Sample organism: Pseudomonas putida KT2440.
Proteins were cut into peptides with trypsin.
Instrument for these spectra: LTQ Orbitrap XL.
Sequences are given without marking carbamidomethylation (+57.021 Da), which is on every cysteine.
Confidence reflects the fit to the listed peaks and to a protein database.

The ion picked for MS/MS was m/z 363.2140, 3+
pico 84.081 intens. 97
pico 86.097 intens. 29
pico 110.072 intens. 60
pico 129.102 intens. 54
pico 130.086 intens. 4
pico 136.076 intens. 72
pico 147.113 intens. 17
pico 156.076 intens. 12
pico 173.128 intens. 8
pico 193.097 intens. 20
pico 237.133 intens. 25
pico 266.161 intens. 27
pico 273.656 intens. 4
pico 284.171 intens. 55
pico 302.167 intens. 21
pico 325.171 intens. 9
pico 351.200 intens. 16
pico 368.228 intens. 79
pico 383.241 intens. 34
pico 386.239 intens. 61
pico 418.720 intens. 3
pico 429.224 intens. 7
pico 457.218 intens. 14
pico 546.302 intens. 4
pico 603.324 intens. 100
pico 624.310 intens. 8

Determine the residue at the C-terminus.
That is lysine (K).

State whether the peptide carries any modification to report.
No reportable modification.

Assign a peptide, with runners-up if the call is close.
KGVTVGYVHK (confidence 0.99)

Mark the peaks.
603.324 (y(5)), 84.081 (imm K-NH3), 368.228 (b(4)-H2O), 136.076 (imm Y), 386.239 (b(4)), 110.072 (imm H), 284.171 (y(2)), 129.102 (y(1)-H2O), 383.241 (y(3)), 266.161 (y(2)-H2O), 237.133 (int(VH)), 302.167 (y(5)++), 147.113 (y(1)), 457.218 (int(GYVH)), 546.302 (y(4)), 130.086 (y(1)-NH3), 273.656 (y(4)++)